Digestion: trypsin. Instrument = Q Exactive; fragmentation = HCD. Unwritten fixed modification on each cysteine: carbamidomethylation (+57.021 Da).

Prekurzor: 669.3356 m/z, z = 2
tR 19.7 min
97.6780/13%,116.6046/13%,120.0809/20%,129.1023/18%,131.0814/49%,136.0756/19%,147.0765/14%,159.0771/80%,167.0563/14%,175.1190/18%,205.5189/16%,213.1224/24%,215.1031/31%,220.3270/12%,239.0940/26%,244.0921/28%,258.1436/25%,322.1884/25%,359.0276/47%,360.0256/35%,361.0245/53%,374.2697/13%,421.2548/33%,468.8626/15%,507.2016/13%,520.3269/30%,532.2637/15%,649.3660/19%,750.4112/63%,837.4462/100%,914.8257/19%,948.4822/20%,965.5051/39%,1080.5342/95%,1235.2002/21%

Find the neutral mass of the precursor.
Multiplying (m/z − 1.00728) by 2 gives a neutral mass of 1336.657 Da.

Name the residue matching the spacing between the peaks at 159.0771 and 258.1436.
Gap: 99.0665 | Match: valine (V) | Residue mass: 99.0684

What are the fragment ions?
120.0809 = immonium F | 131.0814 = a2+ | 159.0771 = b2+ | 175.1190 = y1+ | 215.1031 = int. VD | 244.0921 = int. DQ | 258.1436 = b3+ | 322.1884 = y2+ | 421.2548 = y3+ | 520.3269 = y4+ | 532.2637 = y9-NH3++ | 649.3660 = y5+ | 750.4112 = y6+ | 837.4462 = y7+ | 948.4822 = y8-NH3+ | 965.5051 = y8+ | 1080.5342 = y9+

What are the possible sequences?
SAVDQSTEVVFR
Estimated confidence: 99%

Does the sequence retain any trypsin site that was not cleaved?
Zero.

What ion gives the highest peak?
At m/z 837.4462: y7+, corresponding to the last 7 residues (STEVVFR), charge 1+.